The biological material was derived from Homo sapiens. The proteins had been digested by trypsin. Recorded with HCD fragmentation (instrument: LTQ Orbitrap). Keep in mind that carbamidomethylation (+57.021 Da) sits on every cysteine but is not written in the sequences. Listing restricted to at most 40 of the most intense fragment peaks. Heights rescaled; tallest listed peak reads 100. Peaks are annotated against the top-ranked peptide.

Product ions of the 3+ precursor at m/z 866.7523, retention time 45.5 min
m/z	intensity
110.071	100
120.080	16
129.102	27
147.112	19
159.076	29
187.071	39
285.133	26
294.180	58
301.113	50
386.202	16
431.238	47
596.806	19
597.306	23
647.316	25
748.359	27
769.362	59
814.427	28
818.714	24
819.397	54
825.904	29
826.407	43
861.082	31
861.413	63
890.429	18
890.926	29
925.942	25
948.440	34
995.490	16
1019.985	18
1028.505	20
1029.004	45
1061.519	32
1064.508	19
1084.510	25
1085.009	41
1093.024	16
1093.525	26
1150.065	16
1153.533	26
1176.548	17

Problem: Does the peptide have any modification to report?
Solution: Yes (deamidation on N9).

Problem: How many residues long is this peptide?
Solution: 22 residues.

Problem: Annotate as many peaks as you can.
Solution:
147.112,y1
294.180,y2
431.238,y3
647.316,y5
748.359,y6
819.397,y7
948.440,y8
1061.519,y9
1176.548,y10
1028.505,y17(2+)
1093.024,y18(2+)
187.071,b2
301.113,b3
1064.508,b9
596.806,b10(2+)
769.362,b13(2+)
825.904,b14(2+)
890.429,b15(2+)
925.942,b16(2+)
1019.985,b18(2+)
1084.510,b19(2+)
129.102,y1-H2O
159.076,a2
861.082,p-NH3(3+)
285.133,HF internal
110.071,imm H
120.080,imm F
597.306,b10(2+) iso1
826.407,b14(2+) iso1
861.413,p-NH3(3+) iso1
890.926,b15(2+) iso1
1029.004,y17(2+) iso1
1085.009,b19(2+) iso1
1093.525,y18(2+) iso1

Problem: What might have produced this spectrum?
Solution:
#1 GENLEHLRN(+0.98)KTEDLEATSEHFK: 0.95

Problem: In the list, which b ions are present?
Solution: b2, b3, b9, b10, b13, b14, b15, b16, b18 and b19.

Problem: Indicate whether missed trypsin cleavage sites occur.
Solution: The number of missed sites is 2: after R8 and K10.